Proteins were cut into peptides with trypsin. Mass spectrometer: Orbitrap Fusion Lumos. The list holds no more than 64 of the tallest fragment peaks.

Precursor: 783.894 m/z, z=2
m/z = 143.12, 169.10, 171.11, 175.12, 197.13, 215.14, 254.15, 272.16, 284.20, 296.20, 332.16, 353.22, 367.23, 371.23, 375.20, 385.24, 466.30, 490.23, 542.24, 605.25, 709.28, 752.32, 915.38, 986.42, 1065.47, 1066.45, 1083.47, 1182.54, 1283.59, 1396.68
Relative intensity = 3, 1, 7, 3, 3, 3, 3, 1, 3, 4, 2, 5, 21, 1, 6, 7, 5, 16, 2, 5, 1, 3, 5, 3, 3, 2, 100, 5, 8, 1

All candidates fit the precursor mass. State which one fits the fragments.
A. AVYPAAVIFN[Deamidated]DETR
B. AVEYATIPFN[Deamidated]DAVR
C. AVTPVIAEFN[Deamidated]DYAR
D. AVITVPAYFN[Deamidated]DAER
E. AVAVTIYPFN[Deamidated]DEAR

D
Per candidate, the matched b and y ions number 3 for A, 3 for B, 6 for C, 15 for D and 7 for E.

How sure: 0.99
Matched peaks:
143.12 a2
169.10 int PA
171.11 b2
175.12 y1
197.13 int VP
215.14 int IT
284.20 b3
332.16 int PAY
367.23 b4-18
375.20 y3
385.24 b4
466.30 b5-18
490.23 y4
542.24 y9^2
605.25 y5
709.28 int PAYFN[Deamidated]D
752.32 y6
915.38 y7
986.42 y8
1065.47 y9-18
1066.45 y9-17
1083.47 y9
1182.54 y10
1283.59 y11
1396.68 y12